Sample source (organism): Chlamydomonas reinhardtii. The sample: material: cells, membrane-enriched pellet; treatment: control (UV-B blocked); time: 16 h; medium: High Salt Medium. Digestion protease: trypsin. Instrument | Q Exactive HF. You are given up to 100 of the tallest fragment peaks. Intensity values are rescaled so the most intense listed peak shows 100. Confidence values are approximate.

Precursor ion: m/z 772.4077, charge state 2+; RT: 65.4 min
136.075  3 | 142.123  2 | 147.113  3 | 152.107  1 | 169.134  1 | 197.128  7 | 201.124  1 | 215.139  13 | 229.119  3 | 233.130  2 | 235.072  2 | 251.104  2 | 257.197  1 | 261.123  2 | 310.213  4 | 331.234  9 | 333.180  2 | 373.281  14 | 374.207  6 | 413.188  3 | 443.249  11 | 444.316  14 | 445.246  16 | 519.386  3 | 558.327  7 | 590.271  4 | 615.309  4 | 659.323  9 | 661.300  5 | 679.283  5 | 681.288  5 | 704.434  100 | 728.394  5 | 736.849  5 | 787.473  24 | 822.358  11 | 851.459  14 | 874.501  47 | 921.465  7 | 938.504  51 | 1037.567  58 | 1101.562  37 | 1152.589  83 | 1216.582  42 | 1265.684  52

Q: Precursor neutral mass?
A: (m/z − 1.00728) × 2 = 1542.801 Da.

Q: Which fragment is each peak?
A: 147.113 y1 +K, 331.234 y3 +AL, 444.316 y4 +L, 704.434 y6 +PY, 851.459 y7 +M(+15.99), 938.504 y8 +S, 1101.562 y9 +Y, 1216.582 y10 +D, 215.139 b2 +LT, 443.249 b4 +LD, 787.473 y7-CH4SO, 874.501 y8-CH4SO, 921.465 y8-NH3, 1037.567 y9-CH4SO, 1152.589 y10-CH4SO, 197.128 b2-H2O, 310.213 b3-H2O, 822.358 b7-H2O, 201.124 internal LD-CO, 229.119 internal LD, 233.130 internal PY-CO, 235.072 internal SM(+15.99), 251.104 internal YS, 261.123 internal PY, 374.207 internal PYL, 445.246 internal PYLA, 558.327 internal PYLAL, 136.075 imm Y

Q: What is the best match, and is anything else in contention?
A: LTLDYSM(+15.99)PYLALK 99%

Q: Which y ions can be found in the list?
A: y1, y3, y4, y6, y7, y8, y9 and y10.

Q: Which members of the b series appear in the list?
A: b2 and b4.

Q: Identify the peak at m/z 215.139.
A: At m/z 215.139: b2, corresponding to the first 2 residues (LT), charge 1+.